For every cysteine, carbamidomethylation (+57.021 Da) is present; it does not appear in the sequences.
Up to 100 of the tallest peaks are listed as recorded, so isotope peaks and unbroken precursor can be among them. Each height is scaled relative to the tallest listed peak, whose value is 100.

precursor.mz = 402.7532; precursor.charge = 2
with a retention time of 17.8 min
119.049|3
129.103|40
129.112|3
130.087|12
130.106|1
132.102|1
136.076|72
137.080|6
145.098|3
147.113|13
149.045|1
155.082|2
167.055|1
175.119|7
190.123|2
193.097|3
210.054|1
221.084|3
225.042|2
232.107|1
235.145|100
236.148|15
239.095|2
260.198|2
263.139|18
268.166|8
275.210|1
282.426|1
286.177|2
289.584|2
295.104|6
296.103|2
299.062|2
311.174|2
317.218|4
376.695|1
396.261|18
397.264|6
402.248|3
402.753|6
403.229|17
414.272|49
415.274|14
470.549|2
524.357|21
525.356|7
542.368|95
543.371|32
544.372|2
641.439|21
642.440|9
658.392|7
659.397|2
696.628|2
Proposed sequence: YVKPGLK (0.99)
Mods: none | Molecular formula: C39H65N9O9 | Precursor error: +1.6 ppm | Share of listed intensity explained: 84% | Species: Homo sapiens
Fragment matches: 129.103 y1-H2O; 130.087 y1-NH3; 130.106 y1-H2O iso1; 136.076 Y immonium; 137.080 Y immonium iso1; 147.113 y1; 155.082 internal PG; 235.145 a2; 236.148 a2 iso1; 260.198 y2; 263.139 b2; 268.166 internal PGL; 317.218 y3; 396.261 y4-H2O; 397.264 y4-H2O iso1; 402.753 precursor++; 414.272 y4; 415.274 y4 iso1; 542.368 y5; 543.371 y5 iso1; 544.372 y5 iso2; 641.439 y6; 642.440 y6 iso1; 658.392 b6; 659.397 b6 iso1

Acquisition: Sample species: Homo sapiens. Enzyme: trypsin. Ion dissociation was performed by HCD.